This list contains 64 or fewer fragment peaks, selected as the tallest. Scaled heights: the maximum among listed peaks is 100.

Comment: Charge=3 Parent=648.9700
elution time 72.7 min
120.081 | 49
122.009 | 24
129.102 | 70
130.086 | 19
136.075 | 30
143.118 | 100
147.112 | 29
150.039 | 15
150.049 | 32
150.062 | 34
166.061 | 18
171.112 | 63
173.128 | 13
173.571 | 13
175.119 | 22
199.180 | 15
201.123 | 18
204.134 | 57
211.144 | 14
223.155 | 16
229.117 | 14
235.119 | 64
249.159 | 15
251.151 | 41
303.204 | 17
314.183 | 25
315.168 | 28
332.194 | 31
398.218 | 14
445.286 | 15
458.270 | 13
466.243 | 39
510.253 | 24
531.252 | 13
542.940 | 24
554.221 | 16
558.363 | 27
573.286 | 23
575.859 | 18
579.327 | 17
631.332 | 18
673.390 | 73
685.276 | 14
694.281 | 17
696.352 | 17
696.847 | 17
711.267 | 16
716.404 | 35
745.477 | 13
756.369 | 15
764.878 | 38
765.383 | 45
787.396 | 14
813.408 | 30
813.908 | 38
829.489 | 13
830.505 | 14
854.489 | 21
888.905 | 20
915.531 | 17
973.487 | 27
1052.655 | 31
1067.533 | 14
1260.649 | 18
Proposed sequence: GLC[Methylthio]PHMTEDNKDLIQGK
Estimated confidence: very high
Modified residues: methylthio (MMTS) blocking on C3; Molecular formula: C80H133N23O27S3; Calculated mass: 1943.8903 Da; Precursor error: -1.1 ppm; Intensity explained: 47%; Backbone bonds with an ion: 11 of 16; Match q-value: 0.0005; Source protein: Protein disulfide-isomerase A3 (Pdia3, P27773); Location: 242-258; Organism: Mus musculus; Neutral mass: 1943.888 Da; Specificity: one end was not made by the enzyme; Residues whose order the peaks leave open: G1-L2, T7-D9, N10-K11
Fragment ions: 147.11: y1; 204.13: y2; 332.19: y3; 558.36: y5; 673.39: y6; 915.53: y8; 458.27: y8++; 1260.65: y11; 696.35: y12++; 764.88: y13++; 813.41: y14++; 171.11: b2; 554.22: b5; 694.28: b12++; 129.10: y1-H2O; 130.09: y1-NH3; 314.18: y3-H2O; 315.17: y3-NH3; 756.37: y13-NH3++; 685.28: b12-H2O++; 143.12: a2; 765.38: y13++ isotope; 813.91: y14++ isotope

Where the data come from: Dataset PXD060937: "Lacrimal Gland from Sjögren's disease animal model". organism=Mus musculus. Sample details: material: lacrimal gland; strain: BALB/c; health: healthy control; time: 38 weeks of age; extract: urea lysate, S-Trap tryptic digest. Peptides were generated by digestion with trypsin. Run on Orbitrap Fusion ETD, fragmented with HCD.